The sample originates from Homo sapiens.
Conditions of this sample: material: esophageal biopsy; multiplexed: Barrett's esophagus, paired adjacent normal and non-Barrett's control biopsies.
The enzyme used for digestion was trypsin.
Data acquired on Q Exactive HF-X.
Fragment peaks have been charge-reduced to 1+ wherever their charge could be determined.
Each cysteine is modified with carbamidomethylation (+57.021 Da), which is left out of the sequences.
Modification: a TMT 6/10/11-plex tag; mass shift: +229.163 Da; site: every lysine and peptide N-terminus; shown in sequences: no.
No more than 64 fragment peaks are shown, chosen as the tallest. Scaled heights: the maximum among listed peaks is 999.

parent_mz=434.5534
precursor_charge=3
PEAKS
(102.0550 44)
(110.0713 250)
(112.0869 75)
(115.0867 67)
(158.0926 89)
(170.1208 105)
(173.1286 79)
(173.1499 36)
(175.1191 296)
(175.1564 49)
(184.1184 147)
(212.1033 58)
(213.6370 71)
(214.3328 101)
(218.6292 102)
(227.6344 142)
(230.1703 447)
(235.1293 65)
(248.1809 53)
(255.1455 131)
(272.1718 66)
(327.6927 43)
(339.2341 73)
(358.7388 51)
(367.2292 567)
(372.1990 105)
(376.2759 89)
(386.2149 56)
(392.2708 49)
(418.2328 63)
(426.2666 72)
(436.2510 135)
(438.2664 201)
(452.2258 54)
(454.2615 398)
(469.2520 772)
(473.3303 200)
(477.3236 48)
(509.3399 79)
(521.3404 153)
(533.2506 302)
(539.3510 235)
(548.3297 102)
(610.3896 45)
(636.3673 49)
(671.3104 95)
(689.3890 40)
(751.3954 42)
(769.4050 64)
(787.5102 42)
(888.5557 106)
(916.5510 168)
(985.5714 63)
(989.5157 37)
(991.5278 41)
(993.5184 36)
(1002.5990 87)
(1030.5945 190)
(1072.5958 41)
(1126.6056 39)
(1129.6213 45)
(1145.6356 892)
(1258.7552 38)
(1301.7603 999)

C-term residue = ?
That is arginine (R).

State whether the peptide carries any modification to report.
Yes, it bears oxidation on M8.

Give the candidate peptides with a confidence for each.
HSLSDPNM[Oxidation]R
P(correct): 98%

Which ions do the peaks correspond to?
immonium H = 110.07, immonium R-NH3 = 112.09, y1-NH3 = 158.09, y1 = 175.12, b1^2 = 184.12, b2-H2O^2 = 218.63, b2^2 = 227.63, whole tag = 230.17, b4^2 = 327.69, a1 = 339.23, b1 = 367.23, y3-CH4SO = 372.20, a2 = 426.27, b2-H2O = 436.25, b2 = 454.26, y4-CH4SO = 469.25, y4 = 533.25, a3 = 539.35, b4-H2O = 636.37, y6-CH4SO = 671.31, b5-H2O = 751.40, b5 = 769.41

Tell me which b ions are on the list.
b1, b2, b4 and b5.